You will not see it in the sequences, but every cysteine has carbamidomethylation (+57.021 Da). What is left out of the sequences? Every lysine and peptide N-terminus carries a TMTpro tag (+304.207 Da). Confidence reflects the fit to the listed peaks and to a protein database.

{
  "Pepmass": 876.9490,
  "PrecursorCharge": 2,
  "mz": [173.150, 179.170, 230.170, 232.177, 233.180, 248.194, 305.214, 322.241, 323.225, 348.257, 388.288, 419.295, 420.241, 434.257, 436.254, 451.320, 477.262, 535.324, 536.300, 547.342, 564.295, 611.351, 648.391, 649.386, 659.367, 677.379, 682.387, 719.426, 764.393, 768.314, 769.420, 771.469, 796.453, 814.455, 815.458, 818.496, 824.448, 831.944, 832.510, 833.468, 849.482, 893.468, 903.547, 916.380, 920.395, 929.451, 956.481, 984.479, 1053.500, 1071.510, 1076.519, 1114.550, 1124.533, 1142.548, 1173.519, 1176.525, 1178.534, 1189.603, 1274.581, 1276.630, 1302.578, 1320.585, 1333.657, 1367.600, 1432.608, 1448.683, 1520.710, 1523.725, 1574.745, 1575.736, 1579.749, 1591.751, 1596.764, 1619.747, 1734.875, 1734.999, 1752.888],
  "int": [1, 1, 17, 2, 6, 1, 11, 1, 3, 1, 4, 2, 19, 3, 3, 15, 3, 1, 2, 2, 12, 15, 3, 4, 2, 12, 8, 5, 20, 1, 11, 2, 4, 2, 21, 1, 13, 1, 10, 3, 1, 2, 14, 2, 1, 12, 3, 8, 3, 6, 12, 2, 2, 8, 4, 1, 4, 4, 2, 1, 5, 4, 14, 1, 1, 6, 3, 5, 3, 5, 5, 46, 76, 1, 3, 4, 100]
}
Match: DGSLFCSACK - near certain, 99%
Mods: only the fixed ones | Chemical formula: C62[13C]14H123N15[15N]4O23S2 | Calculated mass: 1751.8832 Da | Error: +0.2 ppm | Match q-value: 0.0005 | Protein: Coronin (CORO1B, A0A9F2NVS7)
Interpreted peaks: 305.214 cleaved tag, 420.241 b1, 451.320 y1, 477.262 b2, 536.300 a3, 564.295 b3, 611.351 y2, 649.386 a4, 659.367 b4-H2O, 677.379 b4, 682.387 y3, 769.420 y4, 796.453 a5, 824.448 b5, 929.451 y5, 956.481 a6, 984.479 b6, 1053.500 b7-H2O, 1071.510 b7, 1076.519 y6, 1114.550 a8, 1124.533 b8-H2O, 1142.548 b8, 1189.603 y7, 1274.581 a9, 1276.630 y8, 1302.578 b9, 1333.657 y9, 1752.888 precursor

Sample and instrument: Organism: Python bivittatus. The sample: material: heart ventricle tissue; mixed: pooled feeding timepoints (TMT multiplex). Proteins were cut into peptides with trypsin. Measurements were performed with Q Exactive HF-X as the instrument. The peak lists were processed by MaxQuant, which moves fragments of known charge to their 1+ m/z.